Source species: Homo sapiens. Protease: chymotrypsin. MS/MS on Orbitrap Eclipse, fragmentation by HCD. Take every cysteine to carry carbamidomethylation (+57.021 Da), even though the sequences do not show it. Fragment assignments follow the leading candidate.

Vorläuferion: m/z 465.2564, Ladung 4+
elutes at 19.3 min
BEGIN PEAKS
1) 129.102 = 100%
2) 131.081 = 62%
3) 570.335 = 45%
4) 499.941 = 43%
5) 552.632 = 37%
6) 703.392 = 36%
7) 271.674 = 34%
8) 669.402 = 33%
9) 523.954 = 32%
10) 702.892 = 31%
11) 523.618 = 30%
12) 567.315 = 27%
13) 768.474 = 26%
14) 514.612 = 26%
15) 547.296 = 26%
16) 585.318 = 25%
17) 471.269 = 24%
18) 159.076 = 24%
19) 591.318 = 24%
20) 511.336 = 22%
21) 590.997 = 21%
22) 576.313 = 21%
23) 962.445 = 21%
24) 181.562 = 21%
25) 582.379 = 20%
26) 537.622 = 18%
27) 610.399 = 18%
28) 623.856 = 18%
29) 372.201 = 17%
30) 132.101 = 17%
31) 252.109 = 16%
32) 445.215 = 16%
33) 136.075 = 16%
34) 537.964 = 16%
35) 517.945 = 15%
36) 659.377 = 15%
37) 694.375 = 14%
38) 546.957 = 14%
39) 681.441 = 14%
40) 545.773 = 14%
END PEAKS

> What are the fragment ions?
m/z 131.08: a_2
m/z 132.10: y_1
m/z 159.08: b_2
m/z 252.11: int. HN
m/z 372.20: b_4
m/z 471.27: b_5
m/z 514.61: b_14^3+
m/z 545.77: y_9^2+
m/z 552.63: b_15^3+
m/z 567.32: y_15^3+
m/z 570.34: b_6
m/z 576.31: b_16^3+
m/z 591.00: y_16^3+
m/z 669.40: b_7
m/z 694.38: y_12^2+
m/z 702.89: b_13^2+
m/z 703.39: b_13^2+ M+1
m/z 768.47: b_8
m/z 962.45: y_8

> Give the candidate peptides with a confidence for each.
SAGRVVVVKNQEHHNAL
Conf.: 99%

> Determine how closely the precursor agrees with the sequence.
Calculation gives m/z 465.2565, hence an error of -0.2 ppm.

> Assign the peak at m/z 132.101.
For m/z 132.101, the assignment is y_1: the last residue (L), charge 1+.